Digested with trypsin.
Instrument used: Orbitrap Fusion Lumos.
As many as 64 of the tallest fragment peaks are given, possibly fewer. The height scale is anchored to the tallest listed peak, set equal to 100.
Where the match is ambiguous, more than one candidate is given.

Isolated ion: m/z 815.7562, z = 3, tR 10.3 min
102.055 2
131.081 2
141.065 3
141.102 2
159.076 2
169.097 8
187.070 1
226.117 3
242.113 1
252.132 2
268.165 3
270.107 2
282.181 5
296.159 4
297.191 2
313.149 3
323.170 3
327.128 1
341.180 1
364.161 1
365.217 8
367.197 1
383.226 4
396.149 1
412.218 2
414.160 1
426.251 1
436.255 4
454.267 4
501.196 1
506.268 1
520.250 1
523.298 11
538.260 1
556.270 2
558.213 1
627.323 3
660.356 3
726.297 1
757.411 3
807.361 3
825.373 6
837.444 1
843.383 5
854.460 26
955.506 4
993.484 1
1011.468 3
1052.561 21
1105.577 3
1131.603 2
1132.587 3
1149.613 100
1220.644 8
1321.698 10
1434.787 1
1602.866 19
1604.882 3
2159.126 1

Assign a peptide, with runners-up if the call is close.
GTEGSSGPAVPAITAPPTPPHPPGPR (secure, 99%)

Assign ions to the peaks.
imm E 102.055
a2 131.081
b2-H2O 141.065
int(PA-CO) 141.102
b2 159.076
int(PA) 169.097
int(EG) 187.070
int(GPA) 226.117
int(SGP) 242.113
int(PPG) 252.132
int(PAV) 268.165
b3-H2O 270.107
int(PAI) 282.181
int(PPT) 296.159
int(SGPA) 313.149
b4-H2O 327.128
int(PAVP) 365.217
int(TAPP) 367.197
int(PAIT) 383.226
b5-H2O 414.160
y4 426.251
int(PAVPA) 436.255
int(PAITA) 454.267
b6-H2O 501.196
y5-NH3 506.268
y5 523.298
b7-H2O 558.213
int(PPTPPH) 627.323
y6 660.356
b9-H2O 726.297
y7 757.411
b10-H2O 825.373
y8-NH3 837.444
b10 843.383
y8 854.460
y9 955.506
b12 1011.468
y10 1052.561
y11-H2O 1131.603
y11-NH3 1132.587
y11 1149.613
y12 1220.644
y13 1321.698
y14 1434.787
y16 1602.866